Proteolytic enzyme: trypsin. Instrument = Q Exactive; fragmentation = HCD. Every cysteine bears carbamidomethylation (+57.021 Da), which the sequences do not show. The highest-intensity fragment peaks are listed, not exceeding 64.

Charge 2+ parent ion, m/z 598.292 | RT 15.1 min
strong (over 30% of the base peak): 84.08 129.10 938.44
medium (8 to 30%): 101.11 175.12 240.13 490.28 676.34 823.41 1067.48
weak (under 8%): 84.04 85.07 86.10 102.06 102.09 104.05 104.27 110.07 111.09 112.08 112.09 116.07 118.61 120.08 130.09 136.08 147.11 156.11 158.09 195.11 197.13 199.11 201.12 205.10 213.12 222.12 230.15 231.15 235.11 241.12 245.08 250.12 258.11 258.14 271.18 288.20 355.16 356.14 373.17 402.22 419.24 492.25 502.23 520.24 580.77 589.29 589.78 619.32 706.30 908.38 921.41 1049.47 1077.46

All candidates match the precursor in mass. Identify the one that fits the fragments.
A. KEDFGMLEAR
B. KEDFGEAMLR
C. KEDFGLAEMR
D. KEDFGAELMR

Answer: B, KEDFGEAMLR. Looking at matched b and y ions, we get 9 for A, 14 for B, 9 for C and 10 for D.

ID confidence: firm
Ion assignments:
84.04: imm E-H2O
84.08: imm K-NH3
86.10: imm L/I
101.11: a1
102.06: imm E
104.05: imm M
112.09: imm R-NH3
120.08: imm F
158.09: y1-NH3
175.12: y1
205.10: int FG
230.15: a2
240.13: b2-H2O
241.12: b2-NH3
245.08: int ED
258.11: int GEA
258.14: b2
271.18: y2-NH3
288.20: y2
355.16: b3-H2O
356.14: b3-NH3
373.17: b3
402.22: y3-NH3
419.24: y3
490.28: y4
492.25: a4
502.23: b4-H2O
520.24: b4
589.29: precursor-H2O 2+
589.78: precursor-NH3 2+
619.32: y5
676.34: y6
706.30: b6
823.41: y7
908.38: b8
921.41: y8-NH3
938.44: y8
1049.47: y9-H2O
1067.48: y9